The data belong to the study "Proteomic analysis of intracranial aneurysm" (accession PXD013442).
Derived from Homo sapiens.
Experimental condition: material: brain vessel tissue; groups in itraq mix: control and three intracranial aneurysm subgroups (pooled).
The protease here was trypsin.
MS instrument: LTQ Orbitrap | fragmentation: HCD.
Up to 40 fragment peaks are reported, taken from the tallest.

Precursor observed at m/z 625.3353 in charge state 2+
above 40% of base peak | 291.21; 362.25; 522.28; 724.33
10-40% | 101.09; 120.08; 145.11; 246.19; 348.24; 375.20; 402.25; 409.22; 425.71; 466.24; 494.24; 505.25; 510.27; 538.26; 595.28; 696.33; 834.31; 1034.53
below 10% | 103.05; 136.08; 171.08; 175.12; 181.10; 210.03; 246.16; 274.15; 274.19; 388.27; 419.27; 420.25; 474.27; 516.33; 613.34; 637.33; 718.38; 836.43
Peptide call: [+144.1021]-APTAQVESFR (high)
Mods: an iTRAQ 4-plex tag on the N-terminus
Explained intensity: 16%
Backbone bonds with an ion: 6 of 9
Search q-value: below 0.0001
Organism: Homo sapiens
Observed mass: 1248.656 Da
Peak annotations: 145.11 -> intact tag | 1034.53 -> y9 | 409.22 -> y3 | 120.08 -> Imm-F | 538.26 -> y4 | 175.12 -> y1 | 836.43 -> y7 | 613.34 -> b5 | 637.33 -> y5